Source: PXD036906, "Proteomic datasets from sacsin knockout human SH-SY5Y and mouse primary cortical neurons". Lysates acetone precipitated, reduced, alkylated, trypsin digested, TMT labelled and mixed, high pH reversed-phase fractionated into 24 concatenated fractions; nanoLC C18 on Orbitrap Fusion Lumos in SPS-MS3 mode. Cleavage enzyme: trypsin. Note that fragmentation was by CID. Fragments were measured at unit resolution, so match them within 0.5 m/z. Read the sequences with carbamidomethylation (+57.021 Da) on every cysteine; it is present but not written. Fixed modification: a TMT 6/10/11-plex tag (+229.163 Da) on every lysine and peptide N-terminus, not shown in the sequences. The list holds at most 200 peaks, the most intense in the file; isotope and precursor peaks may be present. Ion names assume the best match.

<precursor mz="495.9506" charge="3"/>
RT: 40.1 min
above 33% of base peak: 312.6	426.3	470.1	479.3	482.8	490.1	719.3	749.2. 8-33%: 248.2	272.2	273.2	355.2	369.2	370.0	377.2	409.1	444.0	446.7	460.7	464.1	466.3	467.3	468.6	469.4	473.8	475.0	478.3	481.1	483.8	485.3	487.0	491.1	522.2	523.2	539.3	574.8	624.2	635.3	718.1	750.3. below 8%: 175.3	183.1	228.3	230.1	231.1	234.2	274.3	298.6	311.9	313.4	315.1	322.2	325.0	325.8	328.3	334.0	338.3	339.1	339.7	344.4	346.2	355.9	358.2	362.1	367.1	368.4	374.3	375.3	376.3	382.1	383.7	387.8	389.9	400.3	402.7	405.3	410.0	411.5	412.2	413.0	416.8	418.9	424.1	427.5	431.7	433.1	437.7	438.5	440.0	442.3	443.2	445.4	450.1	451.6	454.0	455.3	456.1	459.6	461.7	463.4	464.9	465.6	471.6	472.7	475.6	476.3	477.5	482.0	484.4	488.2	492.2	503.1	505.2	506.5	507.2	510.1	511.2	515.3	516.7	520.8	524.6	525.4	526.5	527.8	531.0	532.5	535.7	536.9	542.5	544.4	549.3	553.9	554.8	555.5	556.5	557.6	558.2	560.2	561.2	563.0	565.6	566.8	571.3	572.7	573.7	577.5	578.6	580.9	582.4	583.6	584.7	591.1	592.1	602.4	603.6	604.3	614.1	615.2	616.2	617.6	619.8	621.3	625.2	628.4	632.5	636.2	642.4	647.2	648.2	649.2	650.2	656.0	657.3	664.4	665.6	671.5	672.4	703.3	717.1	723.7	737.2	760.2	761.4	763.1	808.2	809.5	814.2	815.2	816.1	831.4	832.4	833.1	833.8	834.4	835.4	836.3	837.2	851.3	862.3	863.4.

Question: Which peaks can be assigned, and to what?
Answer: 409.1 [y3 +AYR], 522.2 [y4 +I], 635.3 [y5 +L], 749.2 [y6 +N], 358.2 [b1 +Q], 248.2 [b2^2 +H], 624.2 [b3 +E], 312.6 [b3^2], 369.2 [b4^2 +I], 851.3 [b5 +N], 426.3 [b5^2], 482.8 [b6^2 +L], 539.3 [b7^2 +I], 574.8 [b8^2 +A], 719.3 [b4-H2O], 473.8 [b6-H2O^2], 467.3 [a2], 490.1 [prec-H2O^3], 410.0 [y3 isotope], 523.2 [y4 isotope], 625.2 [b3 isotope], 636.2 [y5 isotope], 750.3 [y6 isotope]

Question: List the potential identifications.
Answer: QHEINLIAYR, high

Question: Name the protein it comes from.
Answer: WW domain binding protein 1-like (Wbp1l, Q8BGW2), residues 76 to 85.

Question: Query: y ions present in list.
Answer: y3, y4, y5 and y6.